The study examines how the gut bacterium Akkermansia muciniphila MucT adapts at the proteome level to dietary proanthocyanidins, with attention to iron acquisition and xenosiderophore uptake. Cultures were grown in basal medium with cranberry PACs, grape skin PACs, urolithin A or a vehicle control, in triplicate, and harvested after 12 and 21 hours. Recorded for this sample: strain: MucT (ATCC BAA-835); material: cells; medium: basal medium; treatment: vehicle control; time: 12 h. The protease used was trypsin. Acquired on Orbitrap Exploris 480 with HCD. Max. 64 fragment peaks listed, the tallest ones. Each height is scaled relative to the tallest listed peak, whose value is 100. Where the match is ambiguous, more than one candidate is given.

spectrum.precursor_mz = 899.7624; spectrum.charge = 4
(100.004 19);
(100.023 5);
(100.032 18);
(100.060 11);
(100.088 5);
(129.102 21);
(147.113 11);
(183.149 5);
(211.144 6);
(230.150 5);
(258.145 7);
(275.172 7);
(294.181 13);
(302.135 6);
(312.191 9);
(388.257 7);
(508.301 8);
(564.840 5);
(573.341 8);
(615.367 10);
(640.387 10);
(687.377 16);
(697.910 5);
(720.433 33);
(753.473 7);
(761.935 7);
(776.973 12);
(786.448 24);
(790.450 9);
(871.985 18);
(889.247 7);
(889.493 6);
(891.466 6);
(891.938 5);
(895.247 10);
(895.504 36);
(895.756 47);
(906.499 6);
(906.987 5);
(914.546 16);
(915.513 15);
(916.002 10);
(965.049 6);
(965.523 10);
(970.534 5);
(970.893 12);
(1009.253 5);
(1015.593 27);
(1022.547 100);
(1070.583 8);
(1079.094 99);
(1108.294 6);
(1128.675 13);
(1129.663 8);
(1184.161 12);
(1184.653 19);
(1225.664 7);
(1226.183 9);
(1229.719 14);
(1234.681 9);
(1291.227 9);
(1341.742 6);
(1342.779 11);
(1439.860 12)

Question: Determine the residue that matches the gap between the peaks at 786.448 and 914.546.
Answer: The residue matching the gap of 128.098 is lysine (K), residue mass 128.095.

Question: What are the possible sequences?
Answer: RAEVLAIVSALRDQGYSVDLPLTLTKVNGQLQK [0.99]

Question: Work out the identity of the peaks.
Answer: [(147.113, "y1"), (275.172, "y2"), (388.257, "y3"), (573.341, "y5"), (687.377, "y6"), (786.448, "y7"), (914.546, "y8"), (1015.593, "y9"), (508.301, "y9(2+)"), (1128.675, "y10"), (564.840, "y10(2+)"), (1229.719, "y11"), (615.367, "y11(2+)"), (1439.860, "y13"), (720.433, "y13(2+)"), (776.973, "y14(2+)"), (640.387, "b6"), (753.473, "b7"), (697.910, "b13(2+)"), (761.935, "b14(2+)"), (790.450, "b15(2+)"), (871.985, "b16(2+)"), (915.513, "b17(2+)"), (965.049, "b18(2+)"), (1022.547, "b19(2+)"), (1079.094, "b20(2+)"), (1184.161, "b22(2+)"), (1234.681, "b23(2+)"), (1291.227, "b24(2+)"), (1341.742, "b25(2+)"), (129.102, "y1-H2O"), (258.145, "y2-NH3"), (906.499, "b17-H2O(2+)"), (906.987, "b17-NH3(2+)"), (1070.583, "b20-NH3(2+)"), (1225.664, "b23-H2O(2+)"), (1226.183, "b23-NH3(2+)"), (895.247, "precursor-H2O(4+)"), (895.504, "precursor-NH3(4+)"), (183.149, "int(LP-CO)"), (211.144, "int(LP)"), (230.150, "int(TK)"), (294.181, "int(PLT-H2O)"), (302.135, "int(SVD)"), (312.191, "int(PLT)"), (895.756, "precursor-NH3(4+) iso1"), (1184.653, "b22(2+) iso1")]